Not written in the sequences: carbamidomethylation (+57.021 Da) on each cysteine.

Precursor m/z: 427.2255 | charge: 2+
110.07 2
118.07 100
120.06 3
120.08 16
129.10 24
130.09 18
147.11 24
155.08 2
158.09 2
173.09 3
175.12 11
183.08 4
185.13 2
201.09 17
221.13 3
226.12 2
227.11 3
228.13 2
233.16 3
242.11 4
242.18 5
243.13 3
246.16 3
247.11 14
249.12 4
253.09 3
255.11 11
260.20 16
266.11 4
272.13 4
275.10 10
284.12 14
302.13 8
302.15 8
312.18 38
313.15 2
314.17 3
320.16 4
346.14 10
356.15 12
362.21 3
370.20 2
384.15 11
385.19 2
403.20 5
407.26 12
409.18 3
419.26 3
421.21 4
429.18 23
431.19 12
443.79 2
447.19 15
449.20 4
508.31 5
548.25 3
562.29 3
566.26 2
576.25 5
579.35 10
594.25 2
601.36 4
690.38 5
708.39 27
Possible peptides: no confident match
Precursor neutral mass: 852.436 Da

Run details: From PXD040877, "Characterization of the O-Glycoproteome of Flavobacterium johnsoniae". This one is from Flavobacterium johnsoniae UW101. Conditions of this sample: strain: UW101; material: soluble fraction; extract: SDS-PAGE gel bands, trypsin digest. Protein cleavage by trypsin. Tandem mass spectra were obtained on Orbitrap Fusion Lumos.